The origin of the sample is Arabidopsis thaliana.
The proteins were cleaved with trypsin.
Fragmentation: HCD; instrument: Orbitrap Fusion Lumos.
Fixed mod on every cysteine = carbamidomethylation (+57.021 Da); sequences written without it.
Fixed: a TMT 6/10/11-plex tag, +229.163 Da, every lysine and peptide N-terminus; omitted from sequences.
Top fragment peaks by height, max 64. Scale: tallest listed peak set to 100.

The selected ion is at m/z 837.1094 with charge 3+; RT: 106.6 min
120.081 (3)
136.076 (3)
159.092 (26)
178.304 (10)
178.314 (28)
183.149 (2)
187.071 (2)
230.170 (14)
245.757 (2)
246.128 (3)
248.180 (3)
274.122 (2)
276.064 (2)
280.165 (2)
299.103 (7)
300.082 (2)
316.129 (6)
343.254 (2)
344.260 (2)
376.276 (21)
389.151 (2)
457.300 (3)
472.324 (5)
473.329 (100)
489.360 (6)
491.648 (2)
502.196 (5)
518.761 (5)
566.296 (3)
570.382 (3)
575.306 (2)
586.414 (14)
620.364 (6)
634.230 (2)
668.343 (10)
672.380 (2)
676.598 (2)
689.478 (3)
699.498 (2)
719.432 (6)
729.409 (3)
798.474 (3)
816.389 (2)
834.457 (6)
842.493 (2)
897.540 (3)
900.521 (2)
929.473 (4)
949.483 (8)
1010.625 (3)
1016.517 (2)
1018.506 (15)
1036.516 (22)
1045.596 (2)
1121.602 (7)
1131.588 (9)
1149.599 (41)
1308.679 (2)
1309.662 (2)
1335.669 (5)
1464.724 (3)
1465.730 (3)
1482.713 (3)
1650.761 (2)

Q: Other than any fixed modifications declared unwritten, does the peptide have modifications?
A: Negative.

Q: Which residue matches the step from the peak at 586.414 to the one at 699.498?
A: The residue matching the gap of 113.084 is leucine or isoleucine (L/I), residue mass 113.084.

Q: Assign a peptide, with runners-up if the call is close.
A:
1) LNYVDDSIWEADCLIPK (prob. 99%)

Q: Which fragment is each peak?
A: 136.076 -> immonium Y | 159.092 -> immonium W | 187.071 -> int. AD | 230.170 -> intact tag | 246.128 -> int. CL-CO | 274.122 -> int. CL | 276.064 -> int. DC | 316.129 -> int. WE | 343.254 -> b1 | 376.276 -> y1 | 389.151 -> int. DCL | 457.300 -> b2 | 473.329 -> y2 | 502.196 -> int. WEAD | 586.414 -> y3 | 620.364 -> b3 | 699.498 -> y4 | 719.432 -> b4 | 834.457 -> b5 | 949.483 -> b6 | 1018.506 -> b7-H2O | 1036.516 -> b7 | 1045.596 -> y7 | 1121.602 -> a8 | 1131.588 -> b8-H2O | 1149.599 -> b8 | 1335.669 -> b9 | 1464.724 -> b10 | 1465.730 -> b10 M+1

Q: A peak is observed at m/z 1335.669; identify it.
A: The signal at m/z 1335.669 is annotated b9: the first 9 residues (LNYVDDSIW), charge 1+.

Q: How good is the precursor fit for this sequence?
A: Using the theoretical m/z of 837.1065, one obtains an error of +3.5 ppm.